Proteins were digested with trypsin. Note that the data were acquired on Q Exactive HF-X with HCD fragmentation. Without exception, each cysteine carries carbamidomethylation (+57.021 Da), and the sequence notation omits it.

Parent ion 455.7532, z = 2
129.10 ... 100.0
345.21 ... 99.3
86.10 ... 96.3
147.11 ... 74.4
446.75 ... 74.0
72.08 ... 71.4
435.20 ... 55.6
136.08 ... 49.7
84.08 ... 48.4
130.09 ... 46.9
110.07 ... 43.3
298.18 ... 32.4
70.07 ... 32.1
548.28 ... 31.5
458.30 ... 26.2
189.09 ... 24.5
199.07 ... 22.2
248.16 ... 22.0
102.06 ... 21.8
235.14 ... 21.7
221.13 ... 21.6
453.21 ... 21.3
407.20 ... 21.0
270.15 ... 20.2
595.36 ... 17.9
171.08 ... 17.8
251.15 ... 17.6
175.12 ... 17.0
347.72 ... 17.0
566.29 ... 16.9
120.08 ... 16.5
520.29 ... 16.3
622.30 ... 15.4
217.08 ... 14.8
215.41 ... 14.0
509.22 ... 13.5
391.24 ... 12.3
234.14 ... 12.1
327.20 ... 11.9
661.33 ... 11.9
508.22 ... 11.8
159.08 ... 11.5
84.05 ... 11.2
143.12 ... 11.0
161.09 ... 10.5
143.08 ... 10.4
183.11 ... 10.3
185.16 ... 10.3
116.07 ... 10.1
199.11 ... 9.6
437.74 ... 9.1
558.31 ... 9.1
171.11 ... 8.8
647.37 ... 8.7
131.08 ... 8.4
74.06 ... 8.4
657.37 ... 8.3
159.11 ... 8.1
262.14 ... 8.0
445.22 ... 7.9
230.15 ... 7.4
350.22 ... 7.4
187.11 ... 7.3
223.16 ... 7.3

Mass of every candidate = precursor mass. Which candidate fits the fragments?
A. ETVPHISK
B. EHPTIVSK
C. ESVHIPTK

The answer is C. Matching b and y ions: 3 for A, 3 for B and 11 for C.

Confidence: almost certain
What each peak is:
y1-H2O 129.10
y3 345.21
L/I immonium 86.10
y1 147.11
precursor-H2O 2+ 446.75
V immonium 72.08
b4-H2O 435.20
K-NH3 immonium 84.08
y1-NH3 130.09
H immonium 110.07
y5 2+ 298.18
P immonium 70.07
b5-H2O 548.28
y4 458.30
a2 189.09
b2-H2O 199.07
y2 248.16
a1 102.06
b4 453.21
y5 595.36
internal-HI 251.15
y6 2+ 347.72
b5 566.29
b2 217.08
y7 2+ 391.24
y3-H2O 327.20
E-H2O immonium 84.05
internal-PT 199.11
internal-PT-CO 171.11
T immonium 74.06
internal-SV-CO 159.11
y2-H2O 230.15
internal-VHI 350.22
internal-SV 187.11
internal-HI-CO 223.16